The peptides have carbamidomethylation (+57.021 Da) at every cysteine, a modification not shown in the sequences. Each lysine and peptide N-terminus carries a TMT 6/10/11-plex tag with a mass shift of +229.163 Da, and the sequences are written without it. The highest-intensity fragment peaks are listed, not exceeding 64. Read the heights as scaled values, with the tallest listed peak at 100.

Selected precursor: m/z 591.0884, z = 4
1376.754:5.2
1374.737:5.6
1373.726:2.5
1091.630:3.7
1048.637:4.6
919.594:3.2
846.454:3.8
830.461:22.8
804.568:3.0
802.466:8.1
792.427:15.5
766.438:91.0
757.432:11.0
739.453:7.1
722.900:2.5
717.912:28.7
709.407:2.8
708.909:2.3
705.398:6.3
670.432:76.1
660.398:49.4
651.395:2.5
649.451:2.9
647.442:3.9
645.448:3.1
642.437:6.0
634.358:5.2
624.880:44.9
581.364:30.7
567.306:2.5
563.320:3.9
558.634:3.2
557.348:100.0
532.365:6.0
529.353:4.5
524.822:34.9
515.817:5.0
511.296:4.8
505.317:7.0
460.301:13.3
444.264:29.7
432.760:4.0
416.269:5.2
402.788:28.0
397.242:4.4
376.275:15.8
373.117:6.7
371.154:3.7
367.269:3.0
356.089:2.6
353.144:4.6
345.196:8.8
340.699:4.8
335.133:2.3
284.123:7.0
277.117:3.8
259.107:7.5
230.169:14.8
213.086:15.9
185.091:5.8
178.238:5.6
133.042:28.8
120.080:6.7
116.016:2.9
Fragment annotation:
376.275	y1
367.269	y2²⁺
804.568	y3
402.788	y3²⁺
919.594	y4
460.301	y4²⁺
1048.637	y5
524.822	y5²⁺
581.364	y6²⁺
624.880	y7²⁺
660.398	y8²⁺
717.912	y9²⁺
766.438	y10²⁺
511.296	y10³⁺
846.454	y11²⁺
345.196	b1
444.264	b2
557.348	b3
670.432	b4
830.461	b5
515.817	y5-H2O²⁺
651.395	y8-H2O²⁺
708.909	y9-H2O²⁺
757.432	y10-H2O²⁺
416.269	a2
529.353	a3
642.437	a4
802.466	a5
185.091	int PD-CO
213.086	int PD
284.123	int PDA
371.154	int PDAS
373.117	int CPD
133.042	Imm-C(cam)
230.169	whole tag
709.407	y9-H2O²⁺ isotope
Proposed peptide: DVLICPDASLEDAKK (prob. 0.99)
PTMs: only the fixed ones
Matched intensity: 84%
Cleavages seen: 14 of 14
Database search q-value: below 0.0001
Protein match: DJ-1/PfpI domain-containing protein (PARK7, A0ABI7ZWL6)
Organism: Felis catus

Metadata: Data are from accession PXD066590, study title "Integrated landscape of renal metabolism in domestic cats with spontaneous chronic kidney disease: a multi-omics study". Sample: Felis catus. Digest: trypsin. Source instrument: Orbitrap Fusion Lumos.